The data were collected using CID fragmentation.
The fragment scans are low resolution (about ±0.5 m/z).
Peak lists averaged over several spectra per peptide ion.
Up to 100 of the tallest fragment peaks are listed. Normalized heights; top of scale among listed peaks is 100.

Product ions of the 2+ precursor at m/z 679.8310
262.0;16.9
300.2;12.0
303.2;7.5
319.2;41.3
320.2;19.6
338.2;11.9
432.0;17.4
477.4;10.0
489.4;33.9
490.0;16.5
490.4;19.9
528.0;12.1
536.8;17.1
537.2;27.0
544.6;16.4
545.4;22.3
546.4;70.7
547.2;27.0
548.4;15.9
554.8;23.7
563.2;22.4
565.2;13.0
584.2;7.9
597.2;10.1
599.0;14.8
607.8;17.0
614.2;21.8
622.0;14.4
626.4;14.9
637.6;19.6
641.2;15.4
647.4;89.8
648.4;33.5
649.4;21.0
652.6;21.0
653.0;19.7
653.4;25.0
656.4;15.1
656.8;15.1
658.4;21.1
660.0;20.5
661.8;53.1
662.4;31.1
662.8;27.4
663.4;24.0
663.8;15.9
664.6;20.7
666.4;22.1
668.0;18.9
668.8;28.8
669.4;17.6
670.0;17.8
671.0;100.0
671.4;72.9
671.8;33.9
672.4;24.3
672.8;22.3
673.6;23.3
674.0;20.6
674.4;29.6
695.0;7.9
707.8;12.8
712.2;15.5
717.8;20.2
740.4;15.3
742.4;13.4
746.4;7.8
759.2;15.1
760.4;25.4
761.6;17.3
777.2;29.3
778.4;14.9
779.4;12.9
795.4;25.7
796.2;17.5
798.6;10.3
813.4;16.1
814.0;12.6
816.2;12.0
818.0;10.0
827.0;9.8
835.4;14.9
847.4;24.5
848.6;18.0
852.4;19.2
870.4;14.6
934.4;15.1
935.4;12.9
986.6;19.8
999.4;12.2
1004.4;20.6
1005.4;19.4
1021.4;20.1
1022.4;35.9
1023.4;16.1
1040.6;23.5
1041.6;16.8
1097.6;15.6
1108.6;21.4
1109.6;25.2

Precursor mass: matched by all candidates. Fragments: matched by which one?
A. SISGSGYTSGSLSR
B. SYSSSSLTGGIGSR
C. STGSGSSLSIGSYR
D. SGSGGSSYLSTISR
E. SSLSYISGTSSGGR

B, i.e. SYSSSSLTGGIGSR. Match counts for b and y ions: 7 for A, 19 for B, 5 for C, 5 for D and 1 for E.

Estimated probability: 99%
Fragment matches:
m/z 262.0: y2
m/z 319.2: y3
m/z 338.2: b3
m/z 489.4: y5
m/z 546.4: y6
m/z 647.4: y7
m/z 648.4: y7 M+1
m/z 671.0: parent-H2O^2+
m/z 712.2: b7
m/z 760.4: y8
m/z 795.4: b8-H2O
m/z 813.4: b8
m/z 847.4: y9
m/z 852.4: b9-H2O
m/z 870.4: b9
m/z 934.4: y10
m/z 1021.4: y11
m/z 1040.6: b11
m/z 1041.6: b11 M+1
m/z 1097.6: b12
m/z 1108.6: y12